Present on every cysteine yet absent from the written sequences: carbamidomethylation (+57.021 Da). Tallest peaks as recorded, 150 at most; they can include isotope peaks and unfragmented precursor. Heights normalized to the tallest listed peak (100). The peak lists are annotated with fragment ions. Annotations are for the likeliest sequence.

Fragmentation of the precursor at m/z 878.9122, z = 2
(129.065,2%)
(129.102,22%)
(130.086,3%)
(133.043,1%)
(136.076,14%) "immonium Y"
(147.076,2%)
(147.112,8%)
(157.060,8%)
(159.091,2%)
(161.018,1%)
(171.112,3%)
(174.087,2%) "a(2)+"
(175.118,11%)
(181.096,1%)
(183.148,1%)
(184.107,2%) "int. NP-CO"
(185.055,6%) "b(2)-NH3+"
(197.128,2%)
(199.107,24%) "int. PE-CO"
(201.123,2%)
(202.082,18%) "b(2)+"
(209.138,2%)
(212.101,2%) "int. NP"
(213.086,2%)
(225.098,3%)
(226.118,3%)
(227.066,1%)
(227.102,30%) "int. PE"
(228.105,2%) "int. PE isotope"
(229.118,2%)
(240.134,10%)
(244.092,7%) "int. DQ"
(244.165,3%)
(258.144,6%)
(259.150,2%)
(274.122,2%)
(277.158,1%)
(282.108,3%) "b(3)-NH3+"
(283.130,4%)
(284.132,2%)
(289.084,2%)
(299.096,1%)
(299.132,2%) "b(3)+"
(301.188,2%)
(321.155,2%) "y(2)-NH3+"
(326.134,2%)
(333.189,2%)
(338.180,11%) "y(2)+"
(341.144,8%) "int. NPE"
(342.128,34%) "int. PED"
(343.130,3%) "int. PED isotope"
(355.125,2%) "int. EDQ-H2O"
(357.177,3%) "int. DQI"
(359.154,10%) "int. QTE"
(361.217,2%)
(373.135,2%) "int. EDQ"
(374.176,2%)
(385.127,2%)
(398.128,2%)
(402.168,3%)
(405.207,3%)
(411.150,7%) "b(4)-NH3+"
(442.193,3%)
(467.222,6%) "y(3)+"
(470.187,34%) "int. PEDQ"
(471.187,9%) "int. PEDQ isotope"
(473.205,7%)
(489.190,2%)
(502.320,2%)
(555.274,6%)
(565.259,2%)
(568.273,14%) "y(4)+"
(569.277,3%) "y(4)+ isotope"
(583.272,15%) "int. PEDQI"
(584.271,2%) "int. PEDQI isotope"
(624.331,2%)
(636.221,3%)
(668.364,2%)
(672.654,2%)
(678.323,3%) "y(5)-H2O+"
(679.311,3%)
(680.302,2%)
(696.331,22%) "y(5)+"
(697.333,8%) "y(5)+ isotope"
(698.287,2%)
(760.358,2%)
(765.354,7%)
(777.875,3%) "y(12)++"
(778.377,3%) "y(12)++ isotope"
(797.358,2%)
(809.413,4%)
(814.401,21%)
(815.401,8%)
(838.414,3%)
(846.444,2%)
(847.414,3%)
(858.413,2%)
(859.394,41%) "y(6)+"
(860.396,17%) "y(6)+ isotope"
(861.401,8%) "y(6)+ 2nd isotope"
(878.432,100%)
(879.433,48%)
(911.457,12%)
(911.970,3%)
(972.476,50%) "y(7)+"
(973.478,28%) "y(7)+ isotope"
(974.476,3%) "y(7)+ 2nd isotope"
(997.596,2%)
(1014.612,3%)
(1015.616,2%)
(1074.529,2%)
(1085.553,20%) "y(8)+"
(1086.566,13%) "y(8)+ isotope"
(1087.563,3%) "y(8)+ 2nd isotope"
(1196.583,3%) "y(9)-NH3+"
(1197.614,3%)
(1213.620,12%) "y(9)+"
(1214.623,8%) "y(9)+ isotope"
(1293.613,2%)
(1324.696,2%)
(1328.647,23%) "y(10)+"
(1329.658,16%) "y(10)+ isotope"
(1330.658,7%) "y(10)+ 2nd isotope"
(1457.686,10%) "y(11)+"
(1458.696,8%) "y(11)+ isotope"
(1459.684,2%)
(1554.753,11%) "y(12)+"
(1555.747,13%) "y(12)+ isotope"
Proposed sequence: SNPEDQILYQTERY via the M+1 peak
Conf.: 90%
Runners-up: nothing close
Formula: C76H114N20O28
Calculated mass: 1754.8111 Da
Organism: Homo sapiens
Observed mass: 1755.810 Da (M+1 peak)
Stretches of unproven order: S1-N2, R13-Y14

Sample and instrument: The sample derives from Homo sapiens. Recorded for this sample: clinical group: rheumatoid arthritis; material: CD56+ NK cells; method: LC-MS/MS Q Exactive. Ions fragmented via HCD.